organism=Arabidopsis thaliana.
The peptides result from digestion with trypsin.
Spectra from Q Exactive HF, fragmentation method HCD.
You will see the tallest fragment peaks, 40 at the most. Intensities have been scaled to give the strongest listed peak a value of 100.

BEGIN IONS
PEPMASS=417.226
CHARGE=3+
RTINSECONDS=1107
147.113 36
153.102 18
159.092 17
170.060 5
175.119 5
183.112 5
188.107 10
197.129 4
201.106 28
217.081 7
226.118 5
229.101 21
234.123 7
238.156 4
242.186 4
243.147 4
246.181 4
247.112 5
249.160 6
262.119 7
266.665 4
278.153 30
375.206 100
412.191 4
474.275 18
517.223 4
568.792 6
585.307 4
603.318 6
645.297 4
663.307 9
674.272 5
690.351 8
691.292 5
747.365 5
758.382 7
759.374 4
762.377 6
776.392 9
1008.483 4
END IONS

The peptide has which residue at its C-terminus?
K (lysine).

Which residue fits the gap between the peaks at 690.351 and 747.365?
The distance between the peaks is 57.014, which fits the residue mass of glycine (G), 57.021.

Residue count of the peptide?
11 residues.

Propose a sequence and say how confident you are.
IKNFGSEVPMK
Match confidence: firm, 99%
Also possible: -

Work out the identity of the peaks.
[(147.113, "y1"), (188.107, "y3 2+"), (197.129, "internal VP"), (201.106, "internal PM-CO"), (217.081, "internal SE"), (229.101, "internal PM"), (234.123, "internal NF-CO"), (242.186, "b2"), (243.147, "b4-H2O 2+"), (262.119, "internal NF"), (278.153, "y2"), (375.206, "y3"), (474.275, "y4"), (568.792, "y10 2+"), (585.307, "y5-H2O"), (603.318, "y5"), (690.351, "y6"), (747.365, "y7"), (758.382, "b7-H2O"), (759.374, "b7-NH3"), (776.392, "b7"), (1008.483, "y9")]

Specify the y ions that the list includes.
y1, y2, y3, y4, y5, y6, y7, y9 and y10.

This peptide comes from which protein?
NADPH-dependent aldehyde reductase 1, chloroplastic (ChlADR1, Q9FZ42), residues 239 to 249; the same sequence is also encoded elsewhere (other genes: 2).

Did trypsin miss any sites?
1, located after K2.

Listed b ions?
b2 and b7.